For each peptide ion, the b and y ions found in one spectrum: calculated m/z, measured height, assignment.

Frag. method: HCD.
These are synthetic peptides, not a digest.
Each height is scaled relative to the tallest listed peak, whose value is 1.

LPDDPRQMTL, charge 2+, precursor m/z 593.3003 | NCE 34
132.10 <0.10> y1
211.14 <0.05> b2
233.15 <0.08> y2
441.20 <0.04> b4
527.75 <0.04> b9 2+
536.76 <0.31> y9 2+
745.40 <1.00> y6
822.41 <0.03> b7
860.43 <0.05> y7
975.46 <0.15> y8
1054.50 <0.03> b9
1072.51 <0.13> y9

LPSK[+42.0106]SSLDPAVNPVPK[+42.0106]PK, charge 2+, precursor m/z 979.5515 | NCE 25
244.17 <0.20> y2
468.28 <0.14> b4
511.32 <0.68> y4
707.45 <0.17> y6
755.43 <0.11> b7
821.49 <0.20> y7
870.46 <0.74> b8
874.48 <0.05> y16 2+
920.56 <0.04> y8
923.01 <0.36> y17 2+
1088.65 <1.00> y10
1137.61 <0.16> b11
1203.67 <0.23> y11
1251.66 <0.15> b12
1316.76 <0.06> y12
1403.79 <0.13> y13
1447.78 <0.25> b14
1490.82 <0.17> y14

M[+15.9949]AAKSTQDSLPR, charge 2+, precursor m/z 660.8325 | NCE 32
175.12 <0.08> y1
219.08 <0.46> b2
272.17 <0.20> y2
290.12 <0.29> b3
385.26 <0.04> y3
418.21 <0.03> b4
472.29 <0.46> y4
505.24 <0.03> b5
516.28 <0.24> y9 2+
551.80 <0.23> y10 2+
587.31 <0.18> y5
715.37 <0.12> y6
816.42 <0.28> y7
849.38 <0.07> b8
903.45 <1.00> y8
1031.55 <0.37> y9
1049.49 <0.03> b10
1102.59 <0.21> y10
1173.62 <0.04> y11

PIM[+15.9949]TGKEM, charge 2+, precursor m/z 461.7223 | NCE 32
150.06 <0.64> y1
211.14 <0.80> b2
279.10 <0.09> y2
358.18 <0.46> b3
387.20 <0.22> b7 2+
407.20 <0.19> y3
413.20 <0.10> y7 2+
464.22 <0.34> y4
516.25 <0.13> b5
565.27 <0.46> y5
712.30 <1.00> y6
773.39 <0.10> b7
825.38 <0.37> y7

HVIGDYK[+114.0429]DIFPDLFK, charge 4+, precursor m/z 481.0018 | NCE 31
147.11 <0.11> y1
204.14 <0.02> y3 2+
237.13 <0.25> b2
294.18 <0.15> y2
310.18 <0.36> y5 2+
350.22 <0.08> b3
383.71 <0.03> y6 2+
407.27 <0.15> y3
464.24 <0.06> b7 2+
521.75 <0.31> b8 2+
522.27 <0.30> b5
578.29 <0.12> b9 2+
618.83 <0.03> y9 2+
619.34 <1.00> y5
685.33 <0.16> b6
766.41 <0.07> y6
927.47 <0.08> b7
1042.50 <0.10> b8

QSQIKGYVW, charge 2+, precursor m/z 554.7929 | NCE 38
205.10 <1.00> y1
216.10 <0.15> b2
304.17 <0.16> y2
344.16 <0.16> b3
457.24 <0.05> b4
642.36 <0.04> b6
652.35 <0.12> y5
765.43 <0.03> y6
805.42 <0.06> b7

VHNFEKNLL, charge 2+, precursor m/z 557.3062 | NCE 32
132.10 <0.05> y1
237.13 <1.00> b2
245.19 <0.11> y2
351.18 <0.22> b3
359.23 <0.01> y3
378.20 <0.02> b6 2+
435.22 <0.19> b7 2+
487.32 <0.10> y4
491.76 <0.11> b8 2+
498.25 <0.08> b4
507.77 <0.40> y8 2+
616.37 <0.04> y5
627.29 <0.21> b5
755.38 <0.15> b6
763.43 <0.05> y6
869.43 <0.06> b7
877.48 <0.19> y7
982.51 <0.02> b8

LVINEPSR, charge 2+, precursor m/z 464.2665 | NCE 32
175.12 <0.04> y1
213.16 <0.32> b2
358.19 <0.02> y6 2+
359.20 <0.28> y3
488.25 <0.12> y4
602.29 <0.54> y5
715.37 <1.00> y6
814.44 <0.11> y7

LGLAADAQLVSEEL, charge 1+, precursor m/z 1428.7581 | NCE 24
426.27 <0.02> b5
541.30 <0.03> b6
576.29 <0.01> y5
612.34 <0.05> b7
689.37 <0.01> y6
740.39 <0.31> b8
817.43 <0.09> y7
853.48 <0.53> b9
888.47 <0.06> y8
952.55 <1.00> b10
1003.49 <0.02> y9
1039.58 <0.17> b11
1074.53 <0.04> y10
1145.57 <0.03> y11
1168.62 <0.28> b12
1258.65 <0.02> y12
1297.66 <0.46> b13
1315.67 <0.01> y13

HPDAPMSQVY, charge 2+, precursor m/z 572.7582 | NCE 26
182.08 <0.29> y1
235.12 <0.02> b2
259.62 <0.08> b5 2+
281.15 <0.18> y2
325.14 <0.07> b6 2+
368.66 <0.08> b7 2+
421.18 <0.07> b4
432.69 <0.10> b8 2+
482.22 <0.13> b9 2+
496.24 <0.01> y4
518.24 <0.03> b5
649.28 <0.28> b6
736.31 <0.07> b7
864.37 <1.00> b8
963.44 <0.26> b9

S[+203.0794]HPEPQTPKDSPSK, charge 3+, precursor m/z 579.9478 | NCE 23
379.71 <0.01> y7 2+
418.23 <0.05> y4
428.18 <0.03> b2
542.79 <0.11> y10 2+
655.83 <1.00> y12 2+
660.81 <0.01> b10 2+
704.32 <0.01> b11 2+
724.36 <0.01> y13 2+
758.40 <0.03> y7
1084.56 <0.05> y10
1310.66 <0.08> y12

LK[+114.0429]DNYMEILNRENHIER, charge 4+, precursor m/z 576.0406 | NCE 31
175.12 <0.06> y1
277.66 <0.03> y4 2+
304.16 <0.03> y2
334.68 <0.02> y5 2+
356.23 <0.03> b2
394.21 <0.02> y9 3+
417.25 <0.05> y3
431.91 <0.06> y10 3+
440.21 <0.01> b6 2+
471.26 <0.02> b3
474.92 <0.02> y11 3+
477.25 <0.02> y7 2+
518.60 <0.03> y12 3+
534.27 <0.17> y8 2+
554.30 <0.02> y4
572.95 <0.02> y13 3+
583.29 <0.01> b13 3+
585.30 <0.12> b4
590.81 <0.54> y9 2+
647.35 <0.56> y10 2+
649.31 <0.03> y15 3+
668.35 <0.02> y5
711.88 <1.00> y11 2+
730.02 <0.05> y16 3+
748.36 <0.29> b5
777.40 <0.35> y12 2+
797.39 <0.01> y6
858.93 <0.06> y13 2+
874.43 <0.01> b13 2+
879.40 <0.04> b6
915.95 <0.02> y14 2+
973.46 <0.02> y15 2+
1008.45 <0.06> b7